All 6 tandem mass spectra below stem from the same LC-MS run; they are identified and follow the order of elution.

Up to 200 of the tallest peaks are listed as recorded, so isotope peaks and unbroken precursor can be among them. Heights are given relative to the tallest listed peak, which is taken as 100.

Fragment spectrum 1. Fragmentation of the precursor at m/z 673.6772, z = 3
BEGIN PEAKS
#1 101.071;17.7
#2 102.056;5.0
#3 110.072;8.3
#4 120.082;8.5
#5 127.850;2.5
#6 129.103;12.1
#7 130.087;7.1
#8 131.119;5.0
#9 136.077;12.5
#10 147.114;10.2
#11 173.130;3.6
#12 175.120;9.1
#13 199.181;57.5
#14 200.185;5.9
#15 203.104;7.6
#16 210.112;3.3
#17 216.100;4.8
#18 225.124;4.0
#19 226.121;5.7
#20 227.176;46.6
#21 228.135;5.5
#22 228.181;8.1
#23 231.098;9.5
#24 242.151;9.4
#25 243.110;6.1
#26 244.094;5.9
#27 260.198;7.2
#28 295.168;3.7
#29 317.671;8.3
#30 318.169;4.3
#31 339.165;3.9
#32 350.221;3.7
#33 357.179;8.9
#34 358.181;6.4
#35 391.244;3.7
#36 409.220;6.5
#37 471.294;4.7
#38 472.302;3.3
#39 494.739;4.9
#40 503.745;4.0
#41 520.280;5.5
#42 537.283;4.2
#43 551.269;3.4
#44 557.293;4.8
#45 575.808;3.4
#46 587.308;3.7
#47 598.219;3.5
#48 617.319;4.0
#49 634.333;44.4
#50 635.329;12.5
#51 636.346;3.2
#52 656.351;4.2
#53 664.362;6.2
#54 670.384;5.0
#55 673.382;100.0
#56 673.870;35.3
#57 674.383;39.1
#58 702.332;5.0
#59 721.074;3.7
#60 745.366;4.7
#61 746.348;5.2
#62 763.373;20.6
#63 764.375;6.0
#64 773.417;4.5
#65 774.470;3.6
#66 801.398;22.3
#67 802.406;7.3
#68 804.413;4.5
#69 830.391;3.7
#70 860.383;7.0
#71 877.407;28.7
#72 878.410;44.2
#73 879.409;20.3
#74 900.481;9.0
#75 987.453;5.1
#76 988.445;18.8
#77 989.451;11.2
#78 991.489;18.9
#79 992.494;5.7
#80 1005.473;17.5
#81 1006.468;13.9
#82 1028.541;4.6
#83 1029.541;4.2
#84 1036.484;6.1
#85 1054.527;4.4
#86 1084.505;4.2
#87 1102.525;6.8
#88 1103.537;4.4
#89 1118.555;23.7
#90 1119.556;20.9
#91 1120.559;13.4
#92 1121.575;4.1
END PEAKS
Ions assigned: 101.071: immonium Q, 102.056: immonium E, 120.082: immonium F, 175.120: y1+, 203.104: a2+, 231.098: b2+, 317.671: y5++, 357.179: internal QLD, 409.220: y3+, 537.283: y4+, 551.269: y9-H2O++, 587.308: b5+, 617.319: y5-NH3+, 634.333: y5+, 702.332: b6+, 745.366: y6-H2O+, 746.348: y6-NH3+, 763.373: y6+, 764.375: y6+ isotope, 801.398: b7+, 802.406: b7+ isotope, 860.383: y7-H2O+, 878.410: y7+, 879.409: y7+ isotope, 900.481: b8+, 991.489: y8+, 992.494: y8+ isotope, 1028.541: b9+, 1029.541: b9+ isotope, 1102.525: y9-NH3+, 1103.537: y9-NH3+ isotope
Call: TEIKDDVVQLDEPQFSR
ID confidence: confident, 99%
Cleavages seen: 12 of 16; Neutral mass: 2018.010 Da; Order not shown by the fragments: T1-E2, I3-D5, F15-S16

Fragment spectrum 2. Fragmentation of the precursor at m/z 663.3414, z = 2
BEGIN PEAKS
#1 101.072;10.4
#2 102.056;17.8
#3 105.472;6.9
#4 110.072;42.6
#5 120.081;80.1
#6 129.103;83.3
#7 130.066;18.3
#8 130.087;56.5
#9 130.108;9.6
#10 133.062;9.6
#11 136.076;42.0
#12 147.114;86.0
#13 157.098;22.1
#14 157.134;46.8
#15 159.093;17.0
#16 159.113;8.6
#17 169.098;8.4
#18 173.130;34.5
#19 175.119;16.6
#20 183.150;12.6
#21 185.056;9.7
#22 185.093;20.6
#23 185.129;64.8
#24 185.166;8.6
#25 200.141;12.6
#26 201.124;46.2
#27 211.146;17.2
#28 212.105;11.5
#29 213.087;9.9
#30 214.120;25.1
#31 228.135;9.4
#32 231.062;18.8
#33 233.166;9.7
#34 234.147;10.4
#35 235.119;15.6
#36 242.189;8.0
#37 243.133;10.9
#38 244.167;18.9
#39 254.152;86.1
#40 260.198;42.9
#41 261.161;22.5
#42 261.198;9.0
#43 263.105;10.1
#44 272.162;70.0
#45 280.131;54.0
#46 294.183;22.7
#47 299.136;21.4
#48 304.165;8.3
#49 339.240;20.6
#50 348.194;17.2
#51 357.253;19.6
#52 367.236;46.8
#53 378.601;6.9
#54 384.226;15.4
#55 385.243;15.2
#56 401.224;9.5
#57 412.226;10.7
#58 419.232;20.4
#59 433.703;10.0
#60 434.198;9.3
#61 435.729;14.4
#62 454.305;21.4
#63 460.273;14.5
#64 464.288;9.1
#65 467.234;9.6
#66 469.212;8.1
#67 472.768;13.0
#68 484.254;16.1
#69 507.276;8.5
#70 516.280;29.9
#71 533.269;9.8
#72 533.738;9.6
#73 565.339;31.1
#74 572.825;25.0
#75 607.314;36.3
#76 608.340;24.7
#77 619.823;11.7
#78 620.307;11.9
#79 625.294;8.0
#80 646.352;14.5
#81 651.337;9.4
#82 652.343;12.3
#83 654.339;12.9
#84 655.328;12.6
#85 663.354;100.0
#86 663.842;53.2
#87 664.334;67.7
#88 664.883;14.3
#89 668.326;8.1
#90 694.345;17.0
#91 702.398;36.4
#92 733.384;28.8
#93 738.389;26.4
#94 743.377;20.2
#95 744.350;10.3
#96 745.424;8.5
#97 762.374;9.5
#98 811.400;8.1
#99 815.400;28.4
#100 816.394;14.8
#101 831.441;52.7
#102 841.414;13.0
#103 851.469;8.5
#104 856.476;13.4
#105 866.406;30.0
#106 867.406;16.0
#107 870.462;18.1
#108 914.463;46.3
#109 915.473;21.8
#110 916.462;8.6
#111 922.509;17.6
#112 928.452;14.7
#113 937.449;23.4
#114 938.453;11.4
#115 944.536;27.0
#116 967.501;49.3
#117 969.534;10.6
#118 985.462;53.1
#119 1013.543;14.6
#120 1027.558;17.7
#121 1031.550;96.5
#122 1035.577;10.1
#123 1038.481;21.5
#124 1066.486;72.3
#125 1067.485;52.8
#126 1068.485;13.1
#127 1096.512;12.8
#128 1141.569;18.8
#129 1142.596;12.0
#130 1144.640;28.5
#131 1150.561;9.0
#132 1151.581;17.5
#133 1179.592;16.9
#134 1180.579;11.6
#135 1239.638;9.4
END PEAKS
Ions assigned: 102.056: immonium E, 120.081: immonium F, 129.103: y1-H2O+, 130.087: y1-NH3+, 130.108: y1-H2O+ isotope, 147.114: y1+, 157.098: a2+, 185.093: b2+, 242.189: y2-H2O+, 260.198: y2+, 299.136: b3+, 384.226: a4+, 412.226: b4+, 460.273: y4+, 619.823: y11++, 654.339: precursor-H2O++, 668.326: y6+, 815.400: y7+, 866.406: b8+, 867.406: b8+ isotope, 914.463: y8+, 915.473: y8+ isotope, 937.449: b9+, 938.453: b9+ isotope, 1027.558: y9+, 1066.486: b10+, 1067.485: b10+ isotope, 1068.485: b10+ 2nd isotope, 1141.569: y10+, 1151.581: a11+, 1179.592: b11+
Call: SPNIVFADAELK with a sodium ion in place of a proton (+21.982 Da); the site is not settled
ID confidence: probable, 90%
Neutral mass: 1324.668 Da

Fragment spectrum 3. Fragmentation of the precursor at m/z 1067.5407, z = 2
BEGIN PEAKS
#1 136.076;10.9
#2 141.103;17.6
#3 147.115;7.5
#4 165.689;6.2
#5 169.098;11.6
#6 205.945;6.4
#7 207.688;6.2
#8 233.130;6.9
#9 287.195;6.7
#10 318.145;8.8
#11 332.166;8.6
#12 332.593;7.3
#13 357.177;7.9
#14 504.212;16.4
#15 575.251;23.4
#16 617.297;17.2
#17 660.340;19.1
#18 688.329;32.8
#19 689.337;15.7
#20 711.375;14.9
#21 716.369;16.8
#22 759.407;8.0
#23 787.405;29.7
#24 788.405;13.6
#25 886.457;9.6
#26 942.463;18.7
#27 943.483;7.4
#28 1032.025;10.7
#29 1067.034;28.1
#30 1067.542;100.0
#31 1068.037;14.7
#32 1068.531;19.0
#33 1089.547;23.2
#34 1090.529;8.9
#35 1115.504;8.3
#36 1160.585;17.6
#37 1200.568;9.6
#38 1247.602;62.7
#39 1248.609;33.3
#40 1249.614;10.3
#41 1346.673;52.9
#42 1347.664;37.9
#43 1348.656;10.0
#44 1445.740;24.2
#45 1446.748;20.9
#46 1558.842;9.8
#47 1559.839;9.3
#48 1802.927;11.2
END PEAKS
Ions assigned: 136.076: immonium Y, 141.103: a2+, 147.115: y1+, 169.098: b2+, 318.145: internal PYG, 332.166: b3+, 357.177: internal GGEL, 504.212: internal PYGGE, 575.251: b6+, 617.297: internal PYGGEL, 660.340: a7+, 688.329: b7+, 689.337: b7+ isotope, 711.375: y6+, 759.407: a8+, 787.405: b8+, 788.405: b8+ isotope, 886.457: b9+, 942.463: y9+, 1067.034: precursor++, 1067.542: precursor++ isotope, 1068.037: precursor++ 2nd isotope, 1068.531: precursor++ 3rd isotope, 1089.547: y10+, 1160.585: y11+, 1247.602: y12+, 1248.609: y12+ isotope, 1249.614: y12+ 2nd isotope, 1346.673: y13+, 1445.740: y14+, 1446.748: y14+ isotope, 1558.842: y15+, 1559.839: y15+ isotope
Call: APYGGELVVSAFSGSHQDAIK picked at isotope +1
ID confidence: confident, 99%
Cleavages seen: 11 of 20; Neutral mass: 2133.067 Da (M+1 peak); Order not shown by the fragments: A1-P2, G4-E6, S13-S15, H16-I20

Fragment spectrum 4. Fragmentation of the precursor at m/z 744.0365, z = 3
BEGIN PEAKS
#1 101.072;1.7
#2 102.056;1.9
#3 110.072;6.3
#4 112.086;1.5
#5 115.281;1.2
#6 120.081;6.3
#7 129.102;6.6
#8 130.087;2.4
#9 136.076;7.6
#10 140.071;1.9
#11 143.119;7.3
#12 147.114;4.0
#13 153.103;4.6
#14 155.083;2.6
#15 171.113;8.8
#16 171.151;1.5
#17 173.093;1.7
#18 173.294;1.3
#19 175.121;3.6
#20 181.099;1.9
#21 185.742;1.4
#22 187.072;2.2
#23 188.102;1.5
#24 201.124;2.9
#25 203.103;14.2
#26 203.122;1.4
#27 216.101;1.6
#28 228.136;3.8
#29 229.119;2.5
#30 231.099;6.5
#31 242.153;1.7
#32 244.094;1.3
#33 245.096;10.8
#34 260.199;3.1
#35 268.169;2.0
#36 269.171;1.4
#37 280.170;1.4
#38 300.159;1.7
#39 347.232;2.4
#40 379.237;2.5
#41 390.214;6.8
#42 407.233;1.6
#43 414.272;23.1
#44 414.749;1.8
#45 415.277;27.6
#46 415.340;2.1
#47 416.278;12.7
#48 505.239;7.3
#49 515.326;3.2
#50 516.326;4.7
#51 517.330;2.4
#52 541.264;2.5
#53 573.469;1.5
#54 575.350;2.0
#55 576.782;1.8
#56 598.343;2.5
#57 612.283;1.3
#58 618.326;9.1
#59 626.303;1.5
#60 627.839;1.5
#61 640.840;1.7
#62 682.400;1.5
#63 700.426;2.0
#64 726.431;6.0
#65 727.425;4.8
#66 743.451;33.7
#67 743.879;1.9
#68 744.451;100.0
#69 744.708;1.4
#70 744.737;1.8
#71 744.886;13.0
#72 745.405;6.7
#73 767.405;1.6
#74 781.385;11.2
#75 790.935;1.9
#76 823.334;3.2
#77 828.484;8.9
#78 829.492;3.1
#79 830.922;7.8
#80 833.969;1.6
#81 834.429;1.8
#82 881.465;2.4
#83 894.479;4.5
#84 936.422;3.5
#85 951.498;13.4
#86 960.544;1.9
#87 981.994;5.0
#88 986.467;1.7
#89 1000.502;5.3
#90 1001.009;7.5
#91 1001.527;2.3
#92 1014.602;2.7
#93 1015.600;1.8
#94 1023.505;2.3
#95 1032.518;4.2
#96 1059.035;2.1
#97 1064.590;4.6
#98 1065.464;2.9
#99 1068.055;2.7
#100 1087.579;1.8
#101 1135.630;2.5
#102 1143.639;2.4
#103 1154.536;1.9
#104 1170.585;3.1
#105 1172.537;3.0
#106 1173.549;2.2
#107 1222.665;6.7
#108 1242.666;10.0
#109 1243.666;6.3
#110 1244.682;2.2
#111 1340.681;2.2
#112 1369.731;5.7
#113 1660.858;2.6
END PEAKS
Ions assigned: 102.056: immonium E, 110.072: immonium H, 120.081: immonium F, 129.102: y1-H2O+, 130.087: y1-NH3+, 147.114: y1+, 203.103: a2+, 231.099: b2+, 260.199: y2+, 347.232: y3+, 414.749: y8++, 575.350: y5+, 640.840: y12++, 828.484: y8+, 829.492: y8+ isotope, 1000.502: y19++, 1001.009: y19++ isotope, 1014.602: y10+, 1015.600: y10+ isotope, 1143.639: y11+
Call: TEGEFSGLEHESVPGVVESLK
ID confidence: probable, 90%
Cleavages seen: 9 of 20; Neutral mass: 2229.088 Da; Order not shown by the fragments: T1-E2, G3-E9, S12-V13, P14-V16, V17-E18

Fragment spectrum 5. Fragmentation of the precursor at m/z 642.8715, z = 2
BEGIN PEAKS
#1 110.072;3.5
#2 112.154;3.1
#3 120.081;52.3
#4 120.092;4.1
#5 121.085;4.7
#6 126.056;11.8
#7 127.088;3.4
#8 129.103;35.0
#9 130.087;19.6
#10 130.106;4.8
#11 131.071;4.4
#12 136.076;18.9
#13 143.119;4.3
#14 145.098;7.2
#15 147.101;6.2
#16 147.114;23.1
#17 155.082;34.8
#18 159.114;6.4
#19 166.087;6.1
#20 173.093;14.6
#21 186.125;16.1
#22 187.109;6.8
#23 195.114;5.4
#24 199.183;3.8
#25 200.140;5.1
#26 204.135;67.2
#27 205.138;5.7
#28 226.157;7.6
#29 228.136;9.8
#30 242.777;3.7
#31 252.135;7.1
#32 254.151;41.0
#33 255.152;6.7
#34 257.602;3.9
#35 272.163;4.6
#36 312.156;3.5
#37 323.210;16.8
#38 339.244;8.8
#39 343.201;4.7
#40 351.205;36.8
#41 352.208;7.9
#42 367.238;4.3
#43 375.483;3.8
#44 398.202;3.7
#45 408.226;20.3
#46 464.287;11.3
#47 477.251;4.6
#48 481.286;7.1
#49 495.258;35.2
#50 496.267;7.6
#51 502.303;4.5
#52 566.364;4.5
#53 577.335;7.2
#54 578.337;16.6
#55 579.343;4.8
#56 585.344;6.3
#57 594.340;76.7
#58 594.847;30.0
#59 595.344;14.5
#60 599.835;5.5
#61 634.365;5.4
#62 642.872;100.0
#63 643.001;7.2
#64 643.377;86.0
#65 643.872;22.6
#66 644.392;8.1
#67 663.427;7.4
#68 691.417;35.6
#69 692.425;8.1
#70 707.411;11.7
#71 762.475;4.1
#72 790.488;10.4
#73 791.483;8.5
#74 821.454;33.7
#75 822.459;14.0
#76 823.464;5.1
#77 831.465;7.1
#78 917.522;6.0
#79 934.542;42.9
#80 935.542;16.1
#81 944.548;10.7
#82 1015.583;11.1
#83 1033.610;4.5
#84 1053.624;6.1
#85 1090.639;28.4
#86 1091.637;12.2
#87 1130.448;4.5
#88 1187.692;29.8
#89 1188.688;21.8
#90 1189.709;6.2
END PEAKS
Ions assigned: 120.081: immonium F, 121.085: immonium F isotope, 127.088: internal PG-CO, 129.103: y1-H2O+, 130.087: y1-NH3+, 130.106: y1-H2O+ isotope, 147.114: y1+, 155.082: internal PG, 186.125: y2-H2O+, 187.109: y2-NH3+, 195.114: b2+, 200.140: internal IN-CO, 204.135: y2+, 205.138: y2+ isotope, 228.136: internal IN, 252.135: b3+, 254.151: internal PGV, 255.152: internal PGV isotope, 323.210: a4+, 351.205: b4+, 352.208: b4+ isotope, 367.238: internal PGVI, 408.226: y4+, 464.287: b5+, 477.251: y5-H2O+, 495.258: y5+, 578.337: b6+, 579.343: b6+ isotope, 585.344: y12-H2O++, 594.340: y12++, 594.847: y12++ isotope, 595.344: y12++ 2nd isotope, 634.365: precursor-NH3++, 642.872: precursor++, 643.377: precursor++ isotope, 663.427: a7+, 691.417: b7+, 692.425: b7+ isotope, 707.411: y7+, 790.488: b8+, 821.454: y8+, 822.459: y8+ isotope, 823.464: y8+ 2nd isotope, 917.522: b10-NH3+, 934.542: b10+, 935.542: b10+ isotope, 1033.610: y10+, 1090.639: y11+, 1091.637: y11+ isotope, 1187.692: y12+, 1188.688: y12+ isotope
Call: PPGVINIVSGFGK
ID confidence: confident, 99%
Cleavages seen: 12 of 12; Neutral mass: 1283.728 Da; Order not shown by the fragments: none

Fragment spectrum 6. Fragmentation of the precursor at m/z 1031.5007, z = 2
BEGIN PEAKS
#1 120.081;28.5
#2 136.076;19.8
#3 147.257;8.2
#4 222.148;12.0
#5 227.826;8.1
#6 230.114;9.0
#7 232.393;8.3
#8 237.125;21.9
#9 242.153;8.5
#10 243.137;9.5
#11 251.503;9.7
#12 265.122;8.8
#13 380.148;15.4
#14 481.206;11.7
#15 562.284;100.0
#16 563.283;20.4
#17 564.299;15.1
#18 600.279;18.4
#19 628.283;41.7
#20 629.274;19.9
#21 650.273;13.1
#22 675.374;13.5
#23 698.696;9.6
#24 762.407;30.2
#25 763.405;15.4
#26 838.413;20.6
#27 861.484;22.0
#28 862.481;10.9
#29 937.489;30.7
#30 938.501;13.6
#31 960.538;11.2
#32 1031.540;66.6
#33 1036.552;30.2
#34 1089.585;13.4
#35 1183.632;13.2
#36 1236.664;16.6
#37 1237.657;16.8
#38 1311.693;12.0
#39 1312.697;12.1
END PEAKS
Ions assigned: 120.081: immonium F, 481.206: b4+, 600.279: a5+, 628.283: b5+, 650.273: y7+, 838.413: b7+, 937.489: b8+, 1036.552: b9+, 1183.632: b10+, 1311.693: b11+, 1312.697: b11+ isotope
Call: LDDHFPLVVFQTGSGTQSN
ID confidence: probable, 90%
Cleavages seen: 8 of 18; Neutral mass: 2060.987 Da; Order not shown by the fragments: L1-H4, P6-L7, G13-N19

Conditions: The sample under study is from Saccharomyces cerevisiae. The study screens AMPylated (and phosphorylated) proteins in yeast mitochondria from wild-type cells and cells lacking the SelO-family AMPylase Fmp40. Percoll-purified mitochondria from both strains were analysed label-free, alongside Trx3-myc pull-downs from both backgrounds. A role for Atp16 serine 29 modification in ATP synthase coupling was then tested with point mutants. Sample conditions: material: mitochondria; genotype: wild type; method: Orbitrap Exploris 480, DDA positive mode. The protein sample was treated with trypsin for digestion. Acquired with HCD fragmentation.